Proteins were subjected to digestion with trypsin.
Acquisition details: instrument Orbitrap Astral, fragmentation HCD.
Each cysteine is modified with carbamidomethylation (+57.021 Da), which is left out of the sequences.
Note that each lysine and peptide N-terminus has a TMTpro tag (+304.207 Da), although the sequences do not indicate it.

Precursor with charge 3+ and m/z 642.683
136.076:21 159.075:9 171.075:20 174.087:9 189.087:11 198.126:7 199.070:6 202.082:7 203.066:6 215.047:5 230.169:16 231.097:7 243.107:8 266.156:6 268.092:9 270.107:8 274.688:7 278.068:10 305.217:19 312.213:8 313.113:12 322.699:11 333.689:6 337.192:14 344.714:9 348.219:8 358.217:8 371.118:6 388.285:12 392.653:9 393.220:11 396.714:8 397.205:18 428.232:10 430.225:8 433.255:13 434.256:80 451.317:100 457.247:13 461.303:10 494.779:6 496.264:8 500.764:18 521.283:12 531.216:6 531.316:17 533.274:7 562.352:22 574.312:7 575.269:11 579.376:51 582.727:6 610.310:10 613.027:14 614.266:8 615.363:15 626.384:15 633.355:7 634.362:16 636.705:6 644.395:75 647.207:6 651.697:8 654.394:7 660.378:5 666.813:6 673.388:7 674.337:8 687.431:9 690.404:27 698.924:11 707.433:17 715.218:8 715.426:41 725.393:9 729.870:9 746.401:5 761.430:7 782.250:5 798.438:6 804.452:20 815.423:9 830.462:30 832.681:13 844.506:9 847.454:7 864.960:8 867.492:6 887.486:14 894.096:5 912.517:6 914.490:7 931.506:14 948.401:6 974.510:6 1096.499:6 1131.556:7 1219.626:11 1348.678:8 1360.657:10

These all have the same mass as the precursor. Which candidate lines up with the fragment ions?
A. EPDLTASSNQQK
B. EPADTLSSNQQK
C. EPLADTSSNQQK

Option: C; peptide: EPLADTSSNQQK. b and y ions matched in the spectrum: 7 for A, 7 for B and 10 for C.

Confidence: confident
Fragment annotation:
y1	451.317
b1	434.256
b3	644.395
y2	579.376
b4	715.426
b5	830.462
y3-NH3	690.404
y2-NH3	562.352
y4-NH3	804.452
tag ion	305.217
internal PLAD	397.205
b2	531.316
y3	707.433
b3-H2O	626.384
b6	931.506
b9	1219.626
a4	687.431